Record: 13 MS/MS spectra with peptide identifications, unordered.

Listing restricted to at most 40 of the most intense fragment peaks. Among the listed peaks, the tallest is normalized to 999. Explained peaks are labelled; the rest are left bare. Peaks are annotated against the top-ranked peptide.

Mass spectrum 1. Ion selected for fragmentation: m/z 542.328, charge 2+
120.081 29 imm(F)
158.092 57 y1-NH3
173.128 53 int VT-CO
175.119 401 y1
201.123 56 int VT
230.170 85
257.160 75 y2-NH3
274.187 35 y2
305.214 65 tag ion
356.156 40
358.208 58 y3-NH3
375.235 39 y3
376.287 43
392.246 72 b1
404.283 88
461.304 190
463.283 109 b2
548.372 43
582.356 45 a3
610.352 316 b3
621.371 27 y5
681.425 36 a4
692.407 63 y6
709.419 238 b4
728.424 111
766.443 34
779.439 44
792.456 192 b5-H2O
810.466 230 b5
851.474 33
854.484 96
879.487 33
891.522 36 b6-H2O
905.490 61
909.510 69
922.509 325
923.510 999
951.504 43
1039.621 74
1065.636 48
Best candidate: (tmtpro)-SAFVTVR (prob. 99%)
Chemical formula: C43[13C]7H83N11[15N]2O13

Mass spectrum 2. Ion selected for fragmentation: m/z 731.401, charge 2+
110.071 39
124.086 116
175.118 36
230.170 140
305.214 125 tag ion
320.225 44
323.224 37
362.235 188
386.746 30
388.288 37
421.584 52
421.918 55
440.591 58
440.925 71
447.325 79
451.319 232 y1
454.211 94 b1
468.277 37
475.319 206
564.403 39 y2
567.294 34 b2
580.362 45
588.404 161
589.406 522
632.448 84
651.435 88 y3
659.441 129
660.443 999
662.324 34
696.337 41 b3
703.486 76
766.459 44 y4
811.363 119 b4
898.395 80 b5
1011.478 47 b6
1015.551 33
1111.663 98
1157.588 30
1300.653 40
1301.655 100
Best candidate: [+304.2071]-C[+45.9877]IEDSIK[+304.2071] (prob. 90%)
Protein match: Annexin A8 (Anxa8, O35640)
Location: 227-233
Taxon: Mus musculus

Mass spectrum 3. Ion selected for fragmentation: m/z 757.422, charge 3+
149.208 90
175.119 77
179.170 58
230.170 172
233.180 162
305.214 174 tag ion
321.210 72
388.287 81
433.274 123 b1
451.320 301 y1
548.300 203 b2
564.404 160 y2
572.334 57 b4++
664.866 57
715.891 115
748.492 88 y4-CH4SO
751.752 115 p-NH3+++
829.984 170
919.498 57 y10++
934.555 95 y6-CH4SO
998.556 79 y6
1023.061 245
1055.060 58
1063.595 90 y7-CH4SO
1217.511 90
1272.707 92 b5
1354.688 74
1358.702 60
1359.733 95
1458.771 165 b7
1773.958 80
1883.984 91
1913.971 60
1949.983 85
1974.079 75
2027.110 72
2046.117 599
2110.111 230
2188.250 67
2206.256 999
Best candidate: (tmtpro)-QDYK(tmtpro)EGEM(ox)TLK(tmtpro) (prob. 99%)
Chemical formula: C81[13C]21H167N17[15N]6O31S
Protein match: Proteasome subunit alpha type-4 (Psma4, Q9R1P0)
Location: 177-187
Taxon: Mus musculus

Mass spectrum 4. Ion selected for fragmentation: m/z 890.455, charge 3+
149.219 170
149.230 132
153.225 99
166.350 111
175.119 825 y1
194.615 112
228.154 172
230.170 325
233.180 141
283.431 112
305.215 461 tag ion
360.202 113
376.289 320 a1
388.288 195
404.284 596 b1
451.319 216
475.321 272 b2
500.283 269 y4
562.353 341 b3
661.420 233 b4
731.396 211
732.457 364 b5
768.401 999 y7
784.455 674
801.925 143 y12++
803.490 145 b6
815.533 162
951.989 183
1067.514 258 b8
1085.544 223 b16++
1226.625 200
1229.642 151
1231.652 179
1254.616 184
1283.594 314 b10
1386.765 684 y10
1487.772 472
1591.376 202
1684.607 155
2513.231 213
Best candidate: [+304.2071]-VASVAAC[+45.9877]DTDGK[+304.2071]EPGNPLDR (prob. 90%)
Protein match: Transcription elongation factor, mitochondrial (Tefm, Q5SSK3)
Location: 47-66
Taxon: Mus musculus

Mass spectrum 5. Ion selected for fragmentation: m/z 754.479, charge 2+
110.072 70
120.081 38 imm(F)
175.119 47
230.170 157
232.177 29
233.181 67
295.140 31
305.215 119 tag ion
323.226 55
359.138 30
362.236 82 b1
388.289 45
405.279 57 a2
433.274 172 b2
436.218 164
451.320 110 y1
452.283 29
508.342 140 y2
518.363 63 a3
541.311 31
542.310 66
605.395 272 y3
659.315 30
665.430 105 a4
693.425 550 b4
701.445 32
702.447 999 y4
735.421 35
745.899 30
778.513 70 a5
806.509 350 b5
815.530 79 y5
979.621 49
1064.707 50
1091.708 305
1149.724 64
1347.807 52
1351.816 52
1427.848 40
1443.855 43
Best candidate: (tmtpro)-GALFLPPGK(tmtpro) (prob. 99%)
Chemical formula: C60[13C]14H120N12[15N]4O16

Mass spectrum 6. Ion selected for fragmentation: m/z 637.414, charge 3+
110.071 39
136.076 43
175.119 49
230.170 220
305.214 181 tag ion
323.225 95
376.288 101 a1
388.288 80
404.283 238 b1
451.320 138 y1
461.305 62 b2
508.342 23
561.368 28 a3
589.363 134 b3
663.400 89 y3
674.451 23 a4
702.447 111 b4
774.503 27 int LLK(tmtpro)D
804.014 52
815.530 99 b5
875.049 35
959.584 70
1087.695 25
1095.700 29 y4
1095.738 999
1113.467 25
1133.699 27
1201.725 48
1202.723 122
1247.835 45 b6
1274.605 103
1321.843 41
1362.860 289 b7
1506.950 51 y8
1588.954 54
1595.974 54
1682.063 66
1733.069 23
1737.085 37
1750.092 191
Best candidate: (tmtpro)-VGQLLK(tmtpro)DPK(tmtpro) (prob. 99%)
Chemical formula: C69[13C]21H155N15[15N]6O22
Protein match: ATP synthase peripheral stalk subunit OSCP, mitochondrial (Atp5po, Q9DB20)
Location: 65-73
Taxon: Mus musculus

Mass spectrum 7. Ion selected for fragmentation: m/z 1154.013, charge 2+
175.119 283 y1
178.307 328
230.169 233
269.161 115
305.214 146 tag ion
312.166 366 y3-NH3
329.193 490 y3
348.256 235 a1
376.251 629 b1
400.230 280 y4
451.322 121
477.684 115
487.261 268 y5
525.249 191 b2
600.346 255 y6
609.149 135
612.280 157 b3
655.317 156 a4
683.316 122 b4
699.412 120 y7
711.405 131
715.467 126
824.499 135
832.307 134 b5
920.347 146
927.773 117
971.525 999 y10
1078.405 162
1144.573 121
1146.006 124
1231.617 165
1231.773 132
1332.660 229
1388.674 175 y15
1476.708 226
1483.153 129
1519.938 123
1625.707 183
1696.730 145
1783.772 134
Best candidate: [+304.2071]-AC[+45.9877]SAC[+45.9877]SGTSGDNSAVISAPGR (prob. 90%)
Protein match: 3',5'-cyclic-AMP phosphodiesterase 4A (Pde4a, O89084)
Location: 816-836
Taxon: Mus musculus

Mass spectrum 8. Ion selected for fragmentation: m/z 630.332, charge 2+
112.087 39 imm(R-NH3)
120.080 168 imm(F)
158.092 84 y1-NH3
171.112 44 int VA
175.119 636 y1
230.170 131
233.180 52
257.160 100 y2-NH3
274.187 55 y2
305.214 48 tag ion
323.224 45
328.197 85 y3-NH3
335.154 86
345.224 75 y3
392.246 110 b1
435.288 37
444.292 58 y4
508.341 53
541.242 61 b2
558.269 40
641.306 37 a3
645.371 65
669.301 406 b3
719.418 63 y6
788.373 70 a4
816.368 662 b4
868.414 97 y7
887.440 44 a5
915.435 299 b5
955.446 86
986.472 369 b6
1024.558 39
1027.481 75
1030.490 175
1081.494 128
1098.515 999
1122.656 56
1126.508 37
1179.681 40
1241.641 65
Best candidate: [+304.2071]-SC[+45.9877]QFVAVR (prob. 90%)
Protein match: Bifunctional glutamate/proline--tRNA ligase (Eprs1, Q8CGC7)
Location: 1376-1383
Taxon: Mus musculus

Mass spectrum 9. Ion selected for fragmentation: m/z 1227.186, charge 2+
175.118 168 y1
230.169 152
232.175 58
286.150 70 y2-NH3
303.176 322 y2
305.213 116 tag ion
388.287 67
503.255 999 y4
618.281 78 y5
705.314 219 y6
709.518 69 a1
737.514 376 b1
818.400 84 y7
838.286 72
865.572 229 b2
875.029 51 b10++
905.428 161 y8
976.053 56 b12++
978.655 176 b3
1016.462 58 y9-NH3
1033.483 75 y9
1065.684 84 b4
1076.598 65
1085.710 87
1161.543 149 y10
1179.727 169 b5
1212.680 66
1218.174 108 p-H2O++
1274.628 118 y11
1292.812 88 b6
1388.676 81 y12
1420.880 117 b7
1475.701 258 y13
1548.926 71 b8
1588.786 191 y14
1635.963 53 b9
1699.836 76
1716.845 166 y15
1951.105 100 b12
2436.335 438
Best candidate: (tmtpro)-K(tmtpro)QISNLQQSISDAEQR (prob. 99%)
Chemical formula: C91[13C]14H179N27[15N]4O35
Protein match: Keratin, type II cytoskeletal 1 (KRT1, P04264)
Location: 417-432
Taxon: Homo sapiens

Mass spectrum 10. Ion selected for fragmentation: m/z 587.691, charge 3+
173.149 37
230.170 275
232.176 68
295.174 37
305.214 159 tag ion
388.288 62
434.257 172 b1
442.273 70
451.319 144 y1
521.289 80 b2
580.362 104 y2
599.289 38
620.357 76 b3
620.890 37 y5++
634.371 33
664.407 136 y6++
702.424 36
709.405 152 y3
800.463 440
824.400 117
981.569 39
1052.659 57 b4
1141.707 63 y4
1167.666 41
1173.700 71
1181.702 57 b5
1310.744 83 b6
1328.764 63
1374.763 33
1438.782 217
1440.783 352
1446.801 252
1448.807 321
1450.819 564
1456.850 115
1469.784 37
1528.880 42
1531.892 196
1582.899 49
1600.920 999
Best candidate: (tmtpro)-ESVK(tmtpro)EEK(tmtpro) (prob. 99%)
Chemical formula: C59[13C]21H136N12[15N]6O24

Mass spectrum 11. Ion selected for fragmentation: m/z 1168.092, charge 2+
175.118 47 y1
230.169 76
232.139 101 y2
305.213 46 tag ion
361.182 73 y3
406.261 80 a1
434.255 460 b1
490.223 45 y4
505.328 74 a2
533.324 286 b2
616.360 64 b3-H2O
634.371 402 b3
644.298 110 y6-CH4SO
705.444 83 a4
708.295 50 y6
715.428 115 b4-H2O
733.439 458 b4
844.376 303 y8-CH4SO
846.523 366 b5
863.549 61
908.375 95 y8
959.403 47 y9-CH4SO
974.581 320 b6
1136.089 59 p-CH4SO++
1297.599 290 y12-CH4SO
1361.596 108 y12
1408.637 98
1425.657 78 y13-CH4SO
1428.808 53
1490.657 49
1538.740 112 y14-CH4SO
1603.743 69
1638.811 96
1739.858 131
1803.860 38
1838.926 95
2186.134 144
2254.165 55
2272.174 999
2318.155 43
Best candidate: (tmtpro)-EVTVIQPLQDAEAM(ox)EEGR (prob. 99%)
Chemical formula: C92[13C]7H164N24[15N]2O36S
Protein match: Obscurin (Obscn, A2AAJ9)
Location: 2989-3006
Taxon: Mus musculus

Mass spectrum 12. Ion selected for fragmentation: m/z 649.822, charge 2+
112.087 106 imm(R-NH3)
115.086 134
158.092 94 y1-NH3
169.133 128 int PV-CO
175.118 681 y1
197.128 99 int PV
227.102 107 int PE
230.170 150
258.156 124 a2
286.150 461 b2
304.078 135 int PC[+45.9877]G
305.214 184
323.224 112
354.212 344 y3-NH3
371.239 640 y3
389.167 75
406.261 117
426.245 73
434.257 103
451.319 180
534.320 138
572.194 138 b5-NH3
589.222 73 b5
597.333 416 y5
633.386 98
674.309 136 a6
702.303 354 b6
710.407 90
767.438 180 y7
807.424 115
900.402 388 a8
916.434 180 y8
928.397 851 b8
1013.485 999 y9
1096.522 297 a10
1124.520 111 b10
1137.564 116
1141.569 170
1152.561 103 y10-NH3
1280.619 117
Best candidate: [+42.0106]-SRPC[+45.9877]GLPEPVR (prob. 90%)
Protein match: Peroxisomal coenzyme A diphosphatase NUDT7 (Nudt7, Q99P30)
Location: 2-12
Taxon: Mus musculus

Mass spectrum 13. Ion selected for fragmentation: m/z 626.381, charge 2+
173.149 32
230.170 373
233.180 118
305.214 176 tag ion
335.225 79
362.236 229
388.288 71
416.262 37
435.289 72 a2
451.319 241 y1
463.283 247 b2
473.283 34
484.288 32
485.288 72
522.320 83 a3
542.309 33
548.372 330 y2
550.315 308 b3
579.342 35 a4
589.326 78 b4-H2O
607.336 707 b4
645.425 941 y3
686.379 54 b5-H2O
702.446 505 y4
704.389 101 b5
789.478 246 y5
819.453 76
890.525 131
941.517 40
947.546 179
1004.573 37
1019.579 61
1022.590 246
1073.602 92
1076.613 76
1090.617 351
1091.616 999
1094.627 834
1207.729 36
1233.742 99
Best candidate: (tmtpro)-ASSGPPK(tmtpro) (prob. 99%)
Chemical formula: C43[13C]14H96N10[15N]4O16

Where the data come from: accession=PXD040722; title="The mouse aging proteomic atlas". The sample comes from Mus musculus. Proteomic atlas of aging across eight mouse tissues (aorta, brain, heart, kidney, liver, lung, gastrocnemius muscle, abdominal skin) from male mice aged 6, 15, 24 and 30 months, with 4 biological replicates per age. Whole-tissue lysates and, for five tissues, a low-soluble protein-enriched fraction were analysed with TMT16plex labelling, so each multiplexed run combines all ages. Enzyme: trypsin. Instrument for these spectra: Orbitrap Fusion Lumos.